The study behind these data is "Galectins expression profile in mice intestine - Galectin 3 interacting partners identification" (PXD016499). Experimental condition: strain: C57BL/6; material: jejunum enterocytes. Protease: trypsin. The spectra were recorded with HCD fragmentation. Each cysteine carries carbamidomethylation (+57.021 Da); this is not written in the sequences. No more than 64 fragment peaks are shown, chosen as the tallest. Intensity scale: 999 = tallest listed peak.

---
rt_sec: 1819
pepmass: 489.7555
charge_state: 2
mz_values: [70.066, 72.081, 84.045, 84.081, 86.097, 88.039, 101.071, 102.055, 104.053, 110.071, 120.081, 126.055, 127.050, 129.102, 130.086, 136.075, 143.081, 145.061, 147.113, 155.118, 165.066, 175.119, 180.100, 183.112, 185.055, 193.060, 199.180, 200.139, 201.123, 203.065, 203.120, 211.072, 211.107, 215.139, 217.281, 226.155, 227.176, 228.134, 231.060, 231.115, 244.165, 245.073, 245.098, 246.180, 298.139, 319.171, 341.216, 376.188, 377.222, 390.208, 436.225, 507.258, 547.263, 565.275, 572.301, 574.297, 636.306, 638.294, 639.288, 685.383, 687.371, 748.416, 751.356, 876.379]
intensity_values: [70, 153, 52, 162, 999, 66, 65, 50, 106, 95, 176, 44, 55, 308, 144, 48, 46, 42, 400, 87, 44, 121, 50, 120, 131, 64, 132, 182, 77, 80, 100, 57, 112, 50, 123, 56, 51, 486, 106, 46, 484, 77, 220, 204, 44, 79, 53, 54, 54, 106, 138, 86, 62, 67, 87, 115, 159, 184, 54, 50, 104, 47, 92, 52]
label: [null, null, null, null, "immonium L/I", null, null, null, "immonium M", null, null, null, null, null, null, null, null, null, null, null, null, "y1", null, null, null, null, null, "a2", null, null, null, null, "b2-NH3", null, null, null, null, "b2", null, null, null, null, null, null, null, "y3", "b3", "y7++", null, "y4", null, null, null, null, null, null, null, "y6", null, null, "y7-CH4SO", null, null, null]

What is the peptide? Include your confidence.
{"LNIM(ox)TAGSR": "99%"}

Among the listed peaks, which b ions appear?
b2 and b3.

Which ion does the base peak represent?
At m/z 86.097: immonium L/I, corresponding to the immonium ion of leucine or isoleucine.

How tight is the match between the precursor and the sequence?
The calculated value is m/z 489.7555, and the resulting error is 0.0 ppm.

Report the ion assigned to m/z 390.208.
The peak at m/z 390.208 is y4: the last 4 residues (AGSR), charge 1+.